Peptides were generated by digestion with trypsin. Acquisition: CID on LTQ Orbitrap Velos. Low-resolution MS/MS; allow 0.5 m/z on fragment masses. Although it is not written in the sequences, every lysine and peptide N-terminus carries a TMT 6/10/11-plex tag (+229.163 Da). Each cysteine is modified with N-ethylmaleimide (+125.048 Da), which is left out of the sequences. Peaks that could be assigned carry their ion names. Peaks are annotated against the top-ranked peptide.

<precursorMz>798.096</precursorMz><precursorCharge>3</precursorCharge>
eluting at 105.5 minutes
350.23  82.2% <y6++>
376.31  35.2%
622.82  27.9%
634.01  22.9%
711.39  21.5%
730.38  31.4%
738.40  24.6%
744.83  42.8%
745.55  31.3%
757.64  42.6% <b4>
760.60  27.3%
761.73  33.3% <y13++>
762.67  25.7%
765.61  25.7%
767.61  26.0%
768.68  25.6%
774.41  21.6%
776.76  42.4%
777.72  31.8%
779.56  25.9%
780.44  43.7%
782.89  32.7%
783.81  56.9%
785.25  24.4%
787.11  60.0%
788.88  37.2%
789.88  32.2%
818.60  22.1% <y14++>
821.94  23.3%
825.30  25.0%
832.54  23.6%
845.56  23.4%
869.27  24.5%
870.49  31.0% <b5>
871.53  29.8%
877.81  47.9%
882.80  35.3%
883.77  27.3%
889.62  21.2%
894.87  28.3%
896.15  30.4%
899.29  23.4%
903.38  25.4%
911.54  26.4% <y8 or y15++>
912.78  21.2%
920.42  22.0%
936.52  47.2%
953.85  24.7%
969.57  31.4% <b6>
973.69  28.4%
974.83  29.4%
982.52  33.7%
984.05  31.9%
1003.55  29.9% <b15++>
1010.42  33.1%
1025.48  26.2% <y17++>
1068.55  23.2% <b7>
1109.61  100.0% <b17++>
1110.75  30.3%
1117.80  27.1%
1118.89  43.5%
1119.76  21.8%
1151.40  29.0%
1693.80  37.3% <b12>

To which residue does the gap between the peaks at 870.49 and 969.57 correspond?
Difference 99.08, in line with valine (V) (residue mass 99.07).

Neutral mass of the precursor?
The m/z less the proton mass (1.00728), all multiplied by 3, is 2391.266 Da.

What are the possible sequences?
LVEWIVVQCGPDVGRPDR (very high, 99%)

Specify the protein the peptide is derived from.
Transgelin (Tagln, P37804), residues 30 to 47.

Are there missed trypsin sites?
Missed sites: 0.